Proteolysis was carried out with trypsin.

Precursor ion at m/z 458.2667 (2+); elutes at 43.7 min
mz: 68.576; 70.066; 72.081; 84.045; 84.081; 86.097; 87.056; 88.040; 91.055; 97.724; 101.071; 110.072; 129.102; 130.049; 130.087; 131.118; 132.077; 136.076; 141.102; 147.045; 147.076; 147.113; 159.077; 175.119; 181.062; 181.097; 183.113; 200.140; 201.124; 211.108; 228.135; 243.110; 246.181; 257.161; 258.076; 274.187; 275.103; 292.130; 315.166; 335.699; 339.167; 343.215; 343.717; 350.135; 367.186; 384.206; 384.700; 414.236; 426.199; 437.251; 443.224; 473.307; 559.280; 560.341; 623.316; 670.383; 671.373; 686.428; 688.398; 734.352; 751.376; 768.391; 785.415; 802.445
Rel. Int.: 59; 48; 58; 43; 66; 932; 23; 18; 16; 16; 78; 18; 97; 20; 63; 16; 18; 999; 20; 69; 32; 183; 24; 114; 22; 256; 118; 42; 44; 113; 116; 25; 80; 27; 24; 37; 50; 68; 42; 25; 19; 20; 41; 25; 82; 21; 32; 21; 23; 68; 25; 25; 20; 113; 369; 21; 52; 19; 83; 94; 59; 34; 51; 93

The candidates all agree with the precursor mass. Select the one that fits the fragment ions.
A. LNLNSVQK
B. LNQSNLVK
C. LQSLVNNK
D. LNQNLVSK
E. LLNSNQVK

B; LNQSNLVK. A count of matched b and y ions gives 4 for A, 8 for B, 2 for C, 5 for D and 3 for E.

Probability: 99%
Fragment matches: 72.081 (Imm-V) | 84.045 (Imm-Q-NH3) | 84.081 (Imm-K-NH3) | 86.097 (Imm-L/I) | 87.056 (Imm-N) | 101.071 (Imm-Q) | 129.102 (y1-H2O) | 130.087 (y1-NH3) | 147.113 (y1) | 200.140 (a2) | 211.108 (b2-NH3) | 228.135 (b2) | 246.181 (y2) | 315.166 (internal SNL) | 335.699 (y6-H2O++) | 339.167 (b3-NH3) | 414.236 (internal SNLV) | 426.199 (b4-NH3) | 443.224 (b4) | 473.307 (y4) | 560.341 (y5) | 670.383 (y6-H2O) | 671.373 (y6-NH3) | 688.398 (y6) | 785.415 (y7-NH3) | 802.445 (y7)